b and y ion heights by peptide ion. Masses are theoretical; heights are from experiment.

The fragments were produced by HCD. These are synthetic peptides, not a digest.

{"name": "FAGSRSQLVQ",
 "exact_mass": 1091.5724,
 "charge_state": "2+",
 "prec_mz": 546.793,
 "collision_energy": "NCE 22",
 "mz": [147.076, 219.113, 246.145, 276.134, 359.229, 367.683, 424.225, 437.741, 473.259, 473.759, 519.267, 606.299, 730.421, 734.358, 817.453, 847.442, 874.474, 945.511, 946.510],
 "intensity": [99, 13, 30, 1, 4, 2, 29, 4, 2, 30, 3, 1, 1, 9, 1, 47, 22, 4, 100],
 "assignment": ["y1+", "b2+", "y2+", "b3+", "y3+", "b7++", "b8++", "y8++", "y9++", "b9++", "b5+", "b6+", "y6+", "b7+", "y7+", "b8+", "y8+", "y9+", "b9+"]}

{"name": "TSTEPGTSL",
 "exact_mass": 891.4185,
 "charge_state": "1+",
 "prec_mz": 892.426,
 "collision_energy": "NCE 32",
 "mz": [189.087, 219.134, 320.182, 377.203, 419.177, 474.256, 603.298, 674.299, 761.331],
 "intensity": [5, 3, 4, 2, 2, 100, 2, 2, 1],
 "assignment": ["b2+", "y2+", "y3+", "y4+", "b4+", "y5+", "y6+", "b7+", "b8+"]}

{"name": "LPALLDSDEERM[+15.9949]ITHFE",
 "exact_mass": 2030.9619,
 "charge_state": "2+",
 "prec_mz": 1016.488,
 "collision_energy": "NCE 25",
 "mz": [211.144, 282.181, 395.265, 432.188, 508.349, 533.235, 623.376, 825.435, 869.427, 875.901, 911.420, 942.962, 949.456, 959.946, 1207.541, 1409.600, 1499.741, 1524.627, 1600.789],
 "intensity": [19, 22, 42, 57, 18, 40, 36, 28, 100, 22, 29, 82, 14, 45, 20, 14, 12, 15, 14],
 "assignment": ["b2+", "b3+", "b4+", "y3+", "b5+", "y4+", "b6+", "b8+", "b15++", "y14++", "y15++", "b16++", "y7+", "y16++", "y9+", "y11+", "b13+", "y12+", "b14+"]}

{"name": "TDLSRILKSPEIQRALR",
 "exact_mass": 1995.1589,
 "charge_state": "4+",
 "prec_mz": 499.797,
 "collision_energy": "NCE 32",
 "mz": [175.119, 217.082, 287.153, 328.198, 343.695, 357.209, 378.746, 399.907, 400.237, 443.267, 491.793, 507.801, 527.330, 535.309, 556.341, 573.299, 594.035, 599.357, 632.378, 655.899, 686.383, 712.441, 799.467, 927.562],
 "intensity": [7, 16, 2, 9, 2, 4, 9, 3, 2, 3, 39, 8, 3, 41, 35, 5, 100, 26, 67, 4, 5, 2, 5, 2],
 "assignment": ["y1+", "b2+", "b5++", "y8+++", "b6++", "y9+++", "y6++", "y10+++", "b7++", "y7++", "y8++", "b9++", "y13+++", "y9++", "y14+++", "b5+", "y15+++", "y10++", "y16+++", "y11++", "b6+", "y12++", "b7+", "b8+"]}

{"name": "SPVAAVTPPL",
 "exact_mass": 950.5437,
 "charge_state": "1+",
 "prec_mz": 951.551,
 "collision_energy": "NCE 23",
 "mz": [229.155, 284.160, 326.207, 355.198, 426.235, 427.255, 525.303, 597.361, 626.351, 668.398, 723.404],
 "intensity": [1, 1, 47, 3, 12, 17, 34, 1, 100, 1, 6],
 "assignment": ["y2+", "b3+", "y3+", "b4+", "b5+", "y4+", "b6+", "y6+", "b7+", "y7+", "b8+"]}

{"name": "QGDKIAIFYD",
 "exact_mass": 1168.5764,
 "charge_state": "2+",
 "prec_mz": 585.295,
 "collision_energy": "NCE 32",
 "mz": [134.045, 297.108, 301.114, 429.209, 444.177, 521.266, 542.293, 613.330, 726.414, 873.483],
 "intensity": [13, 100, 7, 6, 7, 3, 8, 20, 30, 46],
 "assignment": ["y1+", "y2+", "b3+", "b4+", "y3+", "y9++", "b5+", "b6+", "b7+", "b8+"]}

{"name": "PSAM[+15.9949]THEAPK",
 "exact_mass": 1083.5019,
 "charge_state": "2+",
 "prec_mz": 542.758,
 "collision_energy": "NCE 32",
 "mz": [147.113, 185.092, 244.166, 256.129, 315.203, 321.139, 385.661, 403.165, 415.197, 421.179, 444.245, 450.716, 469.705, 494.232, 581.304, 641.271, 682.352, 770.314, 829.387, 841.351, 900.424, 987.456],
 "intensity": [13, 30, 100, 12, 34, 5, 12, 12, 10, 18, 7, 19, 11, 33, 18, 10, 18, 25, 15, 46, 37, 51],
 "assignment": ["y1+", "b2+", "y2+", "b3+", "y3+", "b6++", "b7++", "b4+", "y7++", "b8++", "y4+", "y8++", "b9++", "y9++", "y5+", "b6+", "y6+", "b7+", "y7+", "b8+", "y8+", "y9+"]}

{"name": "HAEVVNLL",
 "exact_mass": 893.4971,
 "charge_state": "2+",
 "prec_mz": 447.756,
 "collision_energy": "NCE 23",
 "mz": [132.102, 245.186, 268.645, 325.666, 382.208, 437.214, 536.283, 650.326, 763.410],
 "intensity": [39, 16, 1, 12, 7, 12, 18, 100, 59],
 "assignment": ["y1+", "y2+", "b5++", "b6++", "b7++", "b4+", "b5+", "b6+", "b7+"]}

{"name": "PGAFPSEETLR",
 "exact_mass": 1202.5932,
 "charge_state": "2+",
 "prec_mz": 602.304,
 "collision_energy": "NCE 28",
 "mz": [155.081, 175.119, 226.119, 373.187, 389.251, 416.214, 470.240, 489.748, 518.293, 647.336, 734.368, 831.421, 978.489, 1049.526, 1106.548],
 "intensity": [11, 2, 38, 23, 2, 9, 2, 6, 2, 1, 6, 100, 15, 9, 16],
 "assignment": ["b2+", "y1+", "b3+", "b4+", "y3+", "y7++", "b5+", "y8++", "y4+", "y5+", "y6+", "y7+", "y8+", "y9+", "y10+"]}

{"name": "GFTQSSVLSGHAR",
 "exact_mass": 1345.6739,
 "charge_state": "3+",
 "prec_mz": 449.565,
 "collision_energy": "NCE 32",
 "mz": [175.119, 192.111, 205.097, 220.622, 246.156, 264.138, 306.145, 320.680, 370.214, 383.215, 413.730, 440.236, 457.246, 521.275, 527.268, 571.799, 640.353, 739.421, 826.453, 913.485],
 "intensity": [9, 6, 16, 5, 8, 12, 4, 14, 4, 8, 5, 32, 10, 2, 100, 3, 65, 14, 18, 39],
 "assignment": ["y1+", "y3++", "b2+", "y4++", "y2+", "y5++", "b3+", "y6++", "y7++", "y3+", "y8++", "y4+", "y9++", "y10++", "y5+", "y11++", "y6+", "y7+", "y8+", "y9+"]}

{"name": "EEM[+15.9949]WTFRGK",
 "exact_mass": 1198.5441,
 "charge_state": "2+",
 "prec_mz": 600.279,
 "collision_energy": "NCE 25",
 "mz": [147.113, 204.134, 259.092, 360.235, 397.719, 406.128, 471.237, 507.304, 535.758, 592.207, 608.352, 693.255, 794.431, 941.466, 996.424, 1053.446],
 "intensity": [8, 14, 19, 17, 5, 36, 100, 41, 36, 4, 89, 6, 85, 29, 7, 9],
 "assignment": ["y1+", "y2+", "b2+", "y3+", "y6++", "b3+", "y7++", "y4+", "y8++", "b4+", "y5+", "b5+", "y6+", "y7+", "b7+", "b8+"]}

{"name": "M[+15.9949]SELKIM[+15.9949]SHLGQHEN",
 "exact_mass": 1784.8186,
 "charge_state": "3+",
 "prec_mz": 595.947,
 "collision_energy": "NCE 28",
 "mz": [133.061, 235.075, 262.103, 364.117, 477.201, 545.257, 584.242, 591.272, 601.799, 655.320, 694.339, 697.326, 711.862, 762.869, 776.383, 819.899, 827.390],
 "intensity": [100, 33, 22, 22, 11, 22, 67, 67, 22, 33, 22, 33, 33, 56, 33, 33, 22],
 "assignment": ["y1+", "b2+", "y2+", "b3+", "b4+", "b9++", "y5+", "y10++", "b10++", "y11++", "b12++", "y6+", "y12++", "b13++", "y13++", "y14++", "b14++"]}

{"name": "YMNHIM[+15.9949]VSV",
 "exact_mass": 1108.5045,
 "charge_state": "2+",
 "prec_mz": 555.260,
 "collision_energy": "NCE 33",
 "mz": [118.086, 205.118, 304.187, 330.152, 403.670, 409.154, 451.222, 453.204, 496.720, 546.213, 659.297, 806.332, 815.408, 905.401, 946.448, 992.433],
 "intensity": [38, 100, 2, 7, 32, 2, 2, 2, 7, 30, 45, 99, 3, 25, 3, 6],
 "assignment": ["y1+", "y2+", "y3+", "b5++", "b6++", "b3+", "y4+", "b7++", "b8++", "b4+", "b5+", "b6+", "y7+", "b7+", "y8+", "b8+"]}